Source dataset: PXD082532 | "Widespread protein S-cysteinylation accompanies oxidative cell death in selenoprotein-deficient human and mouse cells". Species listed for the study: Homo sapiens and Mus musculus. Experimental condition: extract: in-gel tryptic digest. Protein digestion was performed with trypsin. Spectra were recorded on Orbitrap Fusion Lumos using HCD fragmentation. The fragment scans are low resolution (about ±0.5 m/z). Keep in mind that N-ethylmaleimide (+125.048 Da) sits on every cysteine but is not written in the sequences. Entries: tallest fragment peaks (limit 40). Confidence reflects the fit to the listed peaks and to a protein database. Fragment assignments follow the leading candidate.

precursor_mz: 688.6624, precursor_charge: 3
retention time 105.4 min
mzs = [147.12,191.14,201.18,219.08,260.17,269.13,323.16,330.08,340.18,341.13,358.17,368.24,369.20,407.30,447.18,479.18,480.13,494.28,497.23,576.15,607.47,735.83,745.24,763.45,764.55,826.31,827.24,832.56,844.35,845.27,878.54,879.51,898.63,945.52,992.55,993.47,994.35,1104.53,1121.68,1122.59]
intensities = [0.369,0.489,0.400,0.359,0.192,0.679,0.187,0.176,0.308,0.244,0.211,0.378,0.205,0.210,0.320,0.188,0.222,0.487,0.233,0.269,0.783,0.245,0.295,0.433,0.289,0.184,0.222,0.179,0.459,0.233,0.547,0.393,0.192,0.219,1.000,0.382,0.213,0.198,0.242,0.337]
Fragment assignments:
y1 147.12
a2 191.14
b2 219.08
y2 260.17
y3 407.30
b3 447.18
y4 494.28
y9++ 497.23
b4 576.15
y5 607.47
y14++ 745.24
y7 763.45
b7-H2O 826.31
b7-NH3 827.24
b7 844.35
b7 iso1 845.27
y8 878.54
y8 iso1 879.51
y9 992.55
y9 iso1 993.47
y10-NH3 1104.53
y10 1121.68
Sequence: AFCEPGNVENN[Deamidated]GVLSFIK, 98%
Mods: deamidation on N11 | Calculated monoisotopic mass: 2062.9670 Da | Precursor error: -0.8 ppm | Share of listed intensity explained: 63% | Bonds covered: 13 of 17 | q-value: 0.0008 | Observed mass: 2062.965 Da | Order taken from the database: A1-F2, P5-N7, G12-V13